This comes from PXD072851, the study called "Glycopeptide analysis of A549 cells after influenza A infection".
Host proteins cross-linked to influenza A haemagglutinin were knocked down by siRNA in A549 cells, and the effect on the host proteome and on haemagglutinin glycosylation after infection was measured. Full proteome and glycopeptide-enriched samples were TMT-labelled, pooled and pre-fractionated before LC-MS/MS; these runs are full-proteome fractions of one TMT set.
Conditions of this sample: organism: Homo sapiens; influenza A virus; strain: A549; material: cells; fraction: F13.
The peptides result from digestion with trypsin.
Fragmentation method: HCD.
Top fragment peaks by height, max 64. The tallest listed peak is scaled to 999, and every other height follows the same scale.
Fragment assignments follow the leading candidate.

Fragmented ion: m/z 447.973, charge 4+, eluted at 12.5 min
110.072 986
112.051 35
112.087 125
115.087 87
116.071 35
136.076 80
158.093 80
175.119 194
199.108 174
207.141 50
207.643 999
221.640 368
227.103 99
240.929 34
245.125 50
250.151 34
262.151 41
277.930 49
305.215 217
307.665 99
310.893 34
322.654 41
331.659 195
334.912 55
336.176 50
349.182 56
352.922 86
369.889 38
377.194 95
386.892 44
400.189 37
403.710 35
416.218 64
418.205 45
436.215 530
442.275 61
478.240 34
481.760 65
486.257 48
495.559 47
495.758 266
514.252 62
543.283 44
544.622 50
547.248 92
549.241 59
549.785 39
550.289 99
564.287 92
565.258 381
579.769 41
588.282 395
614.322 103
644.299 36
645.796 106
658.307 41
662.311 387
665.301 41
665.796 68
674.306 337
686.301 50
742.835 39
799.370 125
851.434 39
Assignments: 175.119 [y1], 262.151 [y2], 349.182 [y3], 436.215 [y4], 565.258 [y5], 662.311 [y6], 331.659 [y6++], 799.370 [y7], 400.189 [y7++], 478.240 [y8++], 588.282 [y10++], 645.796 [y11++], 674.306 [y12++], 442.275 [b1], 221.640 [b1++], 250.151 [b2++], 614.322 [b3], 307.665 [b3++], 336.176 [b4++], 495.758 [b6++], 564.287 [b7++], 158.093 [y1-NH3], 245.125 [y2-NH3], 418.205 [y4-H2O], 547.248 [y5-H2O], 644.299 [y6-H2O], 322.654 [y6-H2O++], 579.769 [y10-NH3++], 665.301 [y12-H2O++], 665.796 [y12-NH3++], 199.108 [int. PE-CO], 227.103 [int. PE], 377.194 [int. GYR], 514.252 [int. GYRH], 110.072 [imm H], 112.087 [imm R-NH3], 136.076 [imm Y], 305.215 [intact tag]
Assignment: (tmtpro)-HGDGYRHPESSSR (confidence 99%)
Modified residues: a TMTpro tag on the N-terminus
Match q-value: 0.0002
Source protein: ATP-dependent RNA helicase DDX42 (DDX42, Q86XP3)
Organism: Homo sapiens